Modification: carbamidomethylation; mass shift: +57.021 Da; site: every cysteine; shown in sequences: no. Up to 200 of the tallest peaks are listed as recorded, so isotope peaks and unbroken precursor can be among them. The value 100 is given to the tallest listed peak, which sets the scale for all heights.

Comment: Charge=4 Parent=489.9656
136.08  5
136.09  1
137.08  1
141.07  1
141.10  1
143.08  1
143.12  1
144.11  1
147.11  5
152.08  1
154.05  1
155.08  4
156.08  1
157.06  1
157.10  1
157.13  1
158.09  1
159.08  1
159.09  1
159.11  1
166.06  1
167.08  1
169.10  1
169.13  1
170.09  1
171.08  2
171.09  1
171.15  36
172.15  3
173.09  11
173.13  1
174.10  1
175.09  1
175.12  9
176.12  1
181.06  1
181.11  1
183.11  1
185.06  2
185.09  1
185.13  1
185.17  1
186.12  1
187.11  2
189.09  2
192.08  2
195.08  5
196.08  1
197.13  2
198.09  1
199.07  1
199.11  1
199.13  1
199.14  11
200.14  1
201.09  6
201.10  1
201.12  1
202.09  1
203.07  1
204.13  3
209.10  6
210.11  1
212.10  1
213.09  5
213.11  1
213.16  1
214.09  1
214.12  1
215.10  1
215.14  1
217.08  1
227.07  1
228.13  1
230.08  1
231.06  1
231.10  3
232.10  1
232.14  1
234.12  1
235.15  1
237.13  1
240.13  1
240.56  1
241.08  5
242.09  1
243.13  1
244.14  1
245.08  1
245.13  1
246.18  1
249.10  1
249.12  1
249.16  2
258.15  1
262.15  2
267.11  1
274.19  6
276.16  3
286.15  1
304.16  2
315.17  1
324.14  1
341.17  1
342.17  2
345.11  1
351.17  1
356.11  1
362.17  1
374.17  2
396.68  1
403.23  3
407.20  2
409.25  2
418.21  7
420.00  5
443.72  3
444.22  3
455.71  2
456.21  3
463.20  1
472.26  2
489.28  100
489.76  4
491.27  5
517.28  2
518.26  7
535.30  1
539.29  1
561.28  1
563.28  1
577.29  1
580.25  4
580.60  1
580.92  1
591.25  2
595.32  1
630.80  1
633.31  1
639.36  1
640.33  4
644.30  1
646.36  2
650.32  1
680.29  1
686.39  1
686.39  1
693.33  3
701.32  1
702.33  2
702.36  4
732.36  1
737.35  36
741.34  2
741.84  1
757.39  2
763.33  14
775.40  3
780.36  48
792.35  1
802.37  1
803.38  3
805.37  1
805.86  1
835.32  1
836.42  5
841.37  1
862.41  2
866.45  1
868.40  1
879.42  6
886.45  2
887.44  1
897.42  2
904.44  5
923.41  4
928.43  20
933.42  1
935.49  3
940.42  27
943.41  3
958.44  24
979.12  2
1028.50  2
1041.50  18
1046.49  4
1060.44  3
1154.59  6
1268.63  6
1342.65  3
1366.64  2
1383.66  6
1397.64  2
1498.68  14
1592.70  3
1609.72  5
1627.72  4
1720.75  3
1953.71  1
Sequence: AEEEDDNLHEEKDEVR
Est. probability: 0.99
Chemical formula: C78H121N23O36
Bonds covered: 15 of 15
Measured neutral mass: 1955.833 Da
Marked peaks: 175.12 is y1, 274.19 is y2, 403.23 is y3, 518.26 is y4, 646.36 is y5, 775.40 is y6, 904.44 is y7, 1041.50 is y8, 1154.59 is y9, 1268.63 is y10, 1383.66 is y11, 1498.68 is y12, 1627.72 is y13, 943.41 is y15++, 201.09 is b2, 158.09 is y1-NH3, 315.17 is y5-NH3++, 757.39 is y6-H2O, 443.72 is y7-H2O++, 1366.64 is y11-NH3, 1609.72 is y13-H2O, 805.37 is y13-H2O++, 173.09 is a2, 345.11 is internal DDN, 174.10 is a2 M+1, 176.12 is y1 M+1, 202.09 is b2 M+1, 444.22 is y7-H2O++ M+1, 805.86 is y13-H2O++ M+1

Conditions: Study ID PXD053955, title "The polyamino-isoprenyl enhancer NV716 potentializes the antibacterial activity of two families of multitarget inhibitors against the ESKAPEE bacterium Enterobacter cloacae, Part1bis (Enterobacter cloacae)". Material from Enterobacter cloacae was analysed. Sample details: strain: ATCC 23355; material: cell lysate; extract: streptavidin enrichment of click-labelled proteins. Digested with trypsin. The spectra were recorded on Q Exactive Plus. Fragment peaks have been charge-reduced to 1+ wherever their charge could be determined.